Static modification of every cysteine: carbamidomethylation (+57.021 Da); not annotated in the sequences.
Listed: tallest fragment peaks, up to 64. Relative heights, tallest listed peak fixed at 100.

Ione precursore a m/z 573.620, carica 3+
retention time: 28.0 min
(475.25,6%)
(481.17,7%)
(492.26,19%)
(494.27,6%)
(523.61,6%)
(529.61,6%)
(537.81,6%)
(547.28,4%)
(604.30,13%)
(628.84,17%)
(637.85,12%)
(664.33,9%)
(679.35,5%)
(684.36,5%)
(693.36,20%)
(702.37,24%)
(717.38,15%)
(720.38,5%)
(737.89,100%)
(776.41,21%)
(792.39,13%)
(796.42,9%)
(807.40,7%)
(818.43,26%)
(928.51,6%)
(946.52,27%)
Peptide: DEAEEAKKTLEEAGAK (0.99)
Mods: none
Elemental formula: C71H119N19O30
Intensity explained: 69%
Cleavages seen: 9 of 15
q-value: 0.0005
Order not shown by the fragments: D1-E2, E5-A6, E12-K16
Fragment matches: 475.25 (y5), 492.26 (y14³⁺), 537.81 (y10²⁺), 604.30 (y6), 628.84 (y12-H2O²⁺), 637.85 (y12²⁺), 702.37 (y13²⁺), 717.38 (y7), 737.89 (y14²⁺), 818.43 (y8), 928.51 (y9-H2O), 946.52 (y9)

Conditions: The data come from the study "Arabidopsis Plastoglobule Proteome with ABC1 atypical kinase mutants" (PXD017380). The sample was sourced from Arabidopsis thaliana. Sample details: strain: Col-0; time: 2.5 weeks growth; medium: soil, 16 hour photoperiod. Peptides were generated by digestion with trypsin. Analysis was carried out on Q Exactive.